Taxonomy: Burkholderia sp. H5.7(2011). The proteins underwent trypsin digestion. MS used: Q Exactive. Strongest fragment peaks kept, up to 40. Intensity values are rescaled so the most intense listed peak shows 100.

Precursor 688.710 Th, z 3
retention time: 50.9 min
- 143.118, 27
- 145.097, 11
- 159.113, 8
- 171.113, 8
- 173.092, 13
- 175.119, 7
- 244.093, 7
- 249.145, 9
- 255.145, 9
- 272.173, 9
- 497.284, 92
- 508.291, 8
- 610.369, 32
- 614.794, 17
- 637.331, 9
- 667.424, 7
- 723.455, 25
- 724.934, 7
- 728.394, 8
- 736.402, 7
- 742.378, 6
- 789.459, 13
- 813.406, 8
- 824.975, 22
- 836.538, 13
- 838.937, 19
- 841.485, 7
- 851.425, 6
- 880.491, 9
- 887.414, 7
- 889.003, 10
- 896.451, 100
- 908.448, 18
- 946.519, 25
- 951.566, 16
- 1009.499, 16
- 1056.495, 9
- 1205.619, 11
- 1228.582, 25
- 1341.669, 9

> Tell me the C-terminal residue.
Arginine [R].

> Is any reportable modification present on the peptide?
No.

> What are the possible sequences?
ATDQAEDRILDILLPQPR, confident

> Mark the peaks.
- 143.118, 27 unknown
- 145.097, 11 a2
- 159.113, 8 unknown
- 171.113, 8 unknown
- 173.092, 13 b2
- 175.119, 7 y1
- 244.093, 7 DQ internal
- 249.145, 9 y4²⁺
- 255.145, 9 y2-NH3
- 272.173, 9 y2
- 497.284, 92 y4
- 508.291, 8 unknown
- 610.369, 32 y5
- 614.794, 17 b11²⁺
- 637.331, 9 unknown
- 667.424, 7 y11²⁺
- 723.455, 25 y6
- 724.934, 7 y12²⁺
- 728.394, 8 unknown
- 736.402, 7 unknown
- 742.378, 6 unknown
- 789.459, 13 y13²⁺
- 813.406, 8 unknown
- 824.975, 22 y14²⁺
- 836.538, 13 y7
- 838.937, 19 unknown
- 841.485, 7 unknown
- 851.425, 6 unknown
- 880.491, 9 y15-NH3²⁺
- 887.414, 7 unknown
- 889.003, 10 y15²⁺
- 896.451, 100 unknown
- 908.448, 18 unknown
- 946.519, 25 y16²⁺
- 951.566, 16 y8
- 1009.499, 16 unknown
- 1056.495, 9 unknown
- 1205.619, 11 unknown
- 1228.582, 25 b11
- 1341.669, 9 b12